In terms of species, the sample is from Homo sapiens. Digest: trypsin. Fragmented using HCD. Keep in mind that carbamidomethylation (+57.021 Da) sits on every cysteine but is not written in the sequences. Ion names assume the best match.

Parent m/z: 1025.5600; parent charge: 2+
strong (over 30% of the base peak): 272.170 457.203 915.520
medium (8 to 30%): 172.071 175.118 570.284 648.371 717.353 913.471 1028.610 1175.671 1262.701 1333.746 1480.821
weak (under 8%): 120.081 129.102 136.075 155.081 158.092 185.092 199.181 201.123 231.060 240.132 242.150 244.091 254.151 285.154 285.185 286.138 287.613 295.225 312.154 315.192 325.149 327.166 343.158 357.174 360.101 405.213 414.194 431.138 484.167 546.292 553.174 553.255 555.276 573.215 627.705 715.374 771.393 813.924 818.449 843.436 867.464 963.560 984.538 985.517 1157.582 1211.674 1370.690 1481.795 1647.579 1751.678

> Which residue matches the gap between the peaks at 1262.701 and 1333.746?
Gap of 71.045 observed, consistent with residue mass 71.037 for alanine (A).

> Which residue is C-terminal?
That is arginine (R).

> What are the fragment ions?
| m/z | ion |
|---|---|
| 175.118 | y1 +R |
| 648.371 | y6 |
| 915.520 | y9 +PGI |
| 1028.610 | y10 +L |
| 1175.671 | y11 +F |
| 1262.701 | y12 +S |
| 1333.746 | y13 +A |
| 1480.821 | y14 +F |
| 172.071 | b1 +[Carbamyl]-Q |
| 285.154 | b2 +L |
| 457.203 | b4 +GD |
| 570.284 | b5 +L |
| 717.353 | b6 +F |
| 158.092 | y1-17 |
| 325.149 | b3-17 |
| 553.255 | b5-17 |
| 155.081 | int. PG |
| 201.123 | int. IS |
| 286.138 | int. LGD |
| 120.081 | immonium F |

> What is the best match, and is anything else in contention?
[Carbamyl]-QLGDLFASFLPGISTALTR [very likely]